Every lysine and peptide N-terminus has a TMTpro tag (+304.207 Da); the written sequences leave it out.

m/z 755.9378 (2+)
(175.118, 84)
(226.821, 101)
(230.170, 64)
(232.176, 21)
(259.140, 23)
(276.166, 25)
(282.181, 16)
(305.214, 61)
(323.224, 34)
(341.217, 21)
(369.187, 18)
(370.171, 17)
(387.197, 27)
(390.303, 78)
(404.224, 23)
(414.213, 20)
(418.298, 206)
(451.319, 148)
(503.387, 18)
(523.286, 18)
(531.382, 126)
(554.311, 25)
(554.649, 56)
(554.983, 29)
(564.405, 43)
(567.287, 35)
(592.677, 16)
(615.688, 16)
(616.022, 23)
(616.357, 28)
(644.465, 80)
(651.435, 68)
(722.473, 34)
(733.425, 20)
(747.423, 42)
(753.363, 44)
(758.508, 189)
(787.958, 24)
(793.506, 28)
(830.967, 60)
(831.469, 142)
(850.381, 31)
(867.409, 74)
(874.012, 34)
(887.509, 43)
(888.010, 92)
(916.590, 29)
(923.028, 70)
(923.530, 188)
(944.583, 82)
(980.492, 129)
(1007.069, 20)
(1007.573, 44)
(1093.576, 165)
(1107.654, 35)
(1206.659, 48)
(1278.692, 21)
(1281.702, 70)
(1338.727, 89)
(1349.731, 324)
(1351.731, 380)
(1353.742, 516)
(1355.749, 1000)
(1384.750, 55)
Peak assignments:
- y1 +R, 175.118
- y2 +T, 276.166
- y3 +Q, 404.224
- y4 +Y, 567.287
- y5 +W, 753.363
- y6 +N, 867.409
- y7 +L, 980.492
- y8 +I, 1093.576
- b1 +L, 418.298
- b2 +I, 531.382
- b3 +L, 644.465
- b4 +N, 758.508
- b5 +W, 944.583
- b6 +Y, 1107.654
- y2-17, 259.140
- y3-17, 387.197
- y6-17, 850.381
- a1, 390.303
- a2, 503.387
- a5, 916.590
- p-17^2+, 747.423
- internal ILN, 341.217
- internal LNW, 414.213
- whole tag, 305.214
Ranking:
1. LILNWYQTR, 99%
Calculated mass: 1509.8628 Da
Precursor mass error: -1.2 ppm
Matched intensity: 29%
Residues whose order the peaks leave open: none

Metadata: For digestion, trypsin was used. MS instrument: Orbitrap Fusion Lumos.